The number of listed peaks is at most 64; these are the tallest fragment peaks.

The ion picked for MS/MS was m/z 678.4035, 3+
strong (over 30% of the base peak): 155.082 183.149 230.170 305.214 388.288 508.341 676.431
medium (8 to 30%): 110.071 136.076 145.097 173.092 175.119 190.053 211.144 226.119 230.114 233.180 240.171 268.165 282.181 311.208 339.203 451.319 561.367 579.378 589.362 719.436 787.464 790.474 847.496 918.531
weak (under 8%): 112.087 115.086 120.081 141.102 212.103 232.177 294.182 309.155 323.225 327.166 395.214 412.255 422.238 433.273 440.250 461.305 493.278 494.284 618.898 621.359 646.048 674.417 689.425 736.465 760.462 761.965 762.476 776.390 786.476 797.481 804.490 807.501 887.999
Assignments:
ion	m/z
y1	451.319
y2	508.341
y3	579.378
y4	676.431
y5	804.490
y6++	618.898
y9++	761.965
y10++	797.481
b2	173.092
b3	230.114
b4	327.166
b5	440.250
y3-H2O	561.367
y5-NH3	787.464
y7-NH3++	674.417
b2-H2O	155.082
b3-H2O	212.103
b4-H2O	309.155
b5-H2O	422.238
b6-H2O	493.278
a2	145.097
a5	412.255
int. AGP	226.119
int. GPI	268.165
int. PIA	282.181
int. AGPI	339.203
int. QK(+304.21)Q	689.425
int. SAQK(+304.21)	719.436
int. AQK(+304.21)Q	760.462
int. QK(+304.21)QP	786.476
tag ion	305.214
Interpretation: TAGPIASAQK(+304.21)QPAGK(+304.21)
Confidence: secure
Modified residues: a TMTpro tag on K10 and a TMTpro tag on K15
Formula: C77[13C]14H155N21[15N]4O26
Calculated monoisotopic mass: 2032.1926 Da
Precursor error: -1.9 ppm
Share of listed intensity explained: 56%
Cleavages seen: 11 of 14
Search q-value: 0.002
Source protein: Microtubule-associated protein 4 (MAP4, P27816)
Organism: Homo sapiens
Neutral mass: 2032.189 Da
Order not fixed by the main ion series: T1-A2, S7-Q9

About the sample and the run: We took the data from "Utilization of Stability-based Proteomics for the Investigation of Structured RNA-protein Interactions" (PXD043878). Material from Homo sapiens was analysed. For digestion, trypsin was used. The instrument in this experiment was Orbitrap Exploris 480; ions were fragmented by HCD.